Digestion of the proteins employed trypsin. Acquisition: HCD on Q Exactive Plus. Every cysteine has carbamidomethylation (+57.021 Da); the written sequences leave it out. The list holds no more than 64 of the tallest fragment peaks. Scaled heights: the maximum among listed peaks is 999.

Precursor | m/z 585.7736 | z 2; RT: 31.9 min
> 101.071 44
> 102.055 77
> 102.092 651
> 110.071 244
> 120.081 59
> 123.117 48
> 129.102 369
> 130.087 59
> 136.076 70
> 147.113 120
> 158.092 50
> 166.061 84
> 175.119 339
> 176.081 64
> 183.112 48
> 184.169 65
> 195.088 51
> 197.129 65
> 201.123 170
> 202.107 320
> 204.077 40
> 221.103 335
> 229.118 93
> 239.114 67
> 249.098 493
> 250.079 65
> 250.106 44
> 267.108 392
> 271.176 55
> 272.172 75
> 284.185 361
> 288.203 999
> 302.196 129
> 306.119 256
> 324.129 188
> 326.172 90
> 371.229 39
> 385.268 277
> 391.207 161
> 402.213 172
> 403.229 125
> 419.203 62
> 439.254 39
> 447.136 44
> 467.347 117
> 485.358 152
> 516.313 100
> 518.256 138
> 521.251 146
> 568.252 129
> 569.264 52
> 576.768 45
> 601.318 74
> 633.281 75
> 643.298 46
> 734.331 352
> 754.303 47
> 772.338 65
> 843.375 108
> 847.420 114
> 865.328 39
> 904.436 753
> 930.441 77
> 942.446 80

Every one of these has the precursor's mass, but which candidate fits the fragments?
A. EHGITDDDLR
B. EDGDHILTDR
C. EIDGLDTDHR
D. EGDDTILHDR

Best fit: A
Compare the matched b and y ions: 11 for A, 2 for B, 3 for C and 2 for D.

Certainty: 0.99
Peaks accounted for:
102.055 a_1
110.071 Imm-H
158.092 y_1-NH3
175.119 y_1
195.088 int. HG
239.114 a_2
249.098 b_2-H2O
267.108 b_2
271.176 y_2-NH3
288.203 y_2
306.119 b_3-H2O
324.129 b_3
403.229 y_3
419.203 b_4-H2O
447.136 int. TDDD
518.256 y_4
521.251 y_9++
576.768 prec-H2O++
633.281 y_5
734.331 y_6
847.420 y_7
865.328 b_8-H2O
904.436 y_8
Another precursor seems to contribute: EVVAEEMAHR [z=2] - b_2 229.118, y_5 643.298, y_6 772.338, y_7 843.375, y_8 942.446